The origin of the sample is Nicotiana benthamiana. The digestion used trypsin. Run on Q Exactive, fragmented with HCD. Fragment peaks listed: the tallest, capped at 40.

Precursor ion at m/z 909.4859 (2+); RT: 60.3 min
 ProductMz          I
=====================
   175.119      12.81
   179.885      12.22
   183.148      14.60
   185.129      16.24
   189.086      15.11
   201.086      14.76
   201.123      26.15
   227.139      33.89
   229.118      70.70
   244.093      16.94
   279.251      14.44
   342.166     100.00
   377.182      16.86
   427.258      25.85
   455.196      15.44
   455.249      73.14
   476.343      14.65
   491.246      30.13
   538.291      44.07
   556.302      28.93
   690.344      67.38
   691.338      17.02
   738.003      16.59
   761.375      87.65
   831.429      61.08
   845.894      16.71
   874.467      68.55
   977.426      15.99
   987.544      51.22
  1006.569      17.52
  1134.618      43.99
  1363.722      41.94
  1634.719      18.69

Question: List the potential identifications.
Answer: [+42.0106]-ALDITQFLLAAQSADAK
ID confidence: secure, 99%

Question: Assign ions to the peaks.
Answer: 342.166: b3; 761.375: y8; 455.249: b4; 229.118: internal LD; 874.467: y9; 690.344: y7; 831.429: b7; 987.544: y10; 538.291: b5-18; 1134.618: y11; 1363.722: y13; 227.139: b2; 491.246: y5; 556.302: b5; 201.123: y2-17; 427.258: a4; 377.182: internal TQF; 185.129: internal LA

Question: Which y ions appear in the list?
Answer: y5, y7, y8, y9, y10, y11 and y13.

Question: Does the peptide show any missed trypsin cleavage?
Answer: None present.

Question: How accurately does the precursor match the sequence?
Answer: m/z calculated: 909.4858. Resulting error: +0.1 ppm.

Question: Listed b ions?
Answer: b2, b3, b4, b5 and b7.